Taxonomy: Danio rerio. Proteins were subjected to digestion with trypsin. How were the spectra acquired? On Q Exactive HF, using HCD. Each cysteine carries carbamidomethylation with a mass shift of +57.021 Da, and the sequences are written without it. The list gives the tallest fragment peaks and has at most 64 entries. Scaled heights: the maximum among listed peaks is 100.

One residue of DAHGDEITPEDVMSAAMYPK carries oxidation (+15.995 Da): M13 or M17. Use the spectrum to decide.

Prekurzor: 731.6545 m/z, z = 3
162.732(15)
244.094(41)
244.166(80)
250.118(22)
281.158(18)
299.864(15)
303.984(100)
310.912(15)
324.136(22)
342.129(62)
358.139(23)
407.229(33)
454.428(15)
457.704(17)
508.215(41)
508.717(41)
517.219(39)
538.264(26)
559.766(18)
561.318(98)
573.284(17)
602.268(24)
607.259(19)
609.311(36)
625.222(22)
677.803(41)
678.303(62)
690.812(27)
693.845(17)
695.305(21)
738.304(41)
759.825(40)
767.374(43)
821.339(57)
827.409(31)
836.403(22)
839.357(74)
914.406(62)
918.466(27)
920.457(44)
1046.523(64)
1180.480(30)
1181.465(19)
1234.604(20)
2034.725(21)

The site of modification is M13; the peptide is DAHGDEITPEDVM(ox)SAAMYPK. Take y4 at 538.264, y5 at 609.311 and y7 at 767.374: this evidence fits M13 and not M17.

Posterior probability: 99%
Marked peaks: 244.166 y2, 324.136 b3, 342.129 PED internal, 407.229 y3, 457.704 y8++, 538.264 y4, 609.311 y5, 625.222 b6, 677.803 y12++, 678.303 y12++ isotope, 738.304 b7, 767.374 y7, 821.339 b8-H2O, 839.357 b8, 914.406 y8, 1180.480 b11